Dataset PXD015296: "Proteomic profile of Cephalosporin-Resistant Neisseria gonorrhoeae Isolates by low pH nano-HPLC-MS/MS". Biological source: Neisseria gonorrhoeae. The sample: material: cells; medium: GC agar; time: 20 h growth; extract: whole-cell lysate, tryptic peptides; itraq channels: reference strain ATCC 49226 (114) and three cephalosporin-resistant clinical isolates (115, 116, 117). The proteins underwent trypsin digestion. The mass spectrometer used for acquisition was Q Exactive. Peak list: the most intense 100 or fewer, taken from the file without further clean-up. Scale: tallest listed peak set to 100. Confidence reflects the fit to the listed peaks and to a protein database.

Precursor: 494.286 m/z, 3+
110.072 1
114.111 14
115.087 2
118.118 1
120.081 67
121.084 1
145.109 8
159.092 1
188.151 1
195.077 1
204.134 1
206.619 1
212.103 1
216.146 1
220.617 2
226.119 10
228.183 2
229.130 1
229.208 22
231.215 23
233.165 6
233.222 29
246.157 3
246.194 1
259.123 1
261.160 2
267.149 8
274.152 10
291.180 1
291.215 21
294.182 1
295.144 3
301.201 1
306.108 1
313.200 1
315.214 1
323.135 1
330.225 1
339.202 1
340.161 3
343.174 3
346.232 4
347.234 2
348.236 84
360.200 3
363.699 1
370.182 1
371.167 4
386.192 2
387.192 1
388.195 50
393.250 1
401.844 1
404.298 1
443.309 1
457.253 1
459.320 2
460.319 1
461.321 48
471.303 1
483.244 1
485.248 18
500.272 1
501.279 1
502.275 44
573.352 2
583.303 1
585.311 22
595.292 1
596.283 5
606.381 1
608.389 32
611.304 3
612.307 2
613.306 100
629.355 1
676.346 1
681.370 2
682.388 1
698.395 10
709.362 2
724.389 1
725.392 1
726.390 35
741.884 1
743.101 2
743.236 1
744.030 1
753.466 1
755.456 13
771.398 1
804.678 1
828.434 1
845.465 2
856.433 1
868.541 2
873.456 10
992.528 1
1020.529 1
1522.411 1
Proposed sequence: (itraq4)-ENPQIFFLGK(itraq4)
Confidence: 99%
PTMs: an iTRAQ 4-plex tag on the N-terminus and an iTRAQ 4-plex tag on K10
Molecular formula: C65[13C]6H109N15[15N]2O17
Theoretical neutral mass: 1479.8329 Da
Backbone bonds with an ion: 9 of 9
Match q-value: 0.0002
Assigned peaks: 613.306 [b4] | 348.236 [y2] | 120.081 [imm F] | 388.195 [b2] | 461.321 [y3] | 726.390 [b5] | 608.389 [y4] | 585.311 [a4] | 291.215 [y1] | 485.248 [b3] | 114.111 [tag reporter] | 755.456 [y5] | 873.456 [b6] | 698.395 [a5] | 226.119 [internal PQ] | 274.152 [b1] | 145.109 [whole tag] | 267.149 [internal FF-CO] | 233.165 [internal IF-CO] | 596.283 [b4-NH3] | 371.167 [b2-NH3] | 246.157 [a1] | 360.200 [a2] | 295.144 [internal FF] | 340.161 [internal NPQ] | 845.465 [a6] | 709.362 [b5-NH3] | 261.160 [internal IF] | 868.541 [y6] | 121.084 [imm F 13C] | 339.202 [internal PQI] | 457.253 [a3] | 1020.529 [b7] | 595.292 [b4-H2O] | 856.433 [b6-NH3] | 212.103 [internal NP] | 330.225 [y2-H2O] | 443.309 [y3-H2O] | 992.528 [a7] | 370.182 [b2-H2O]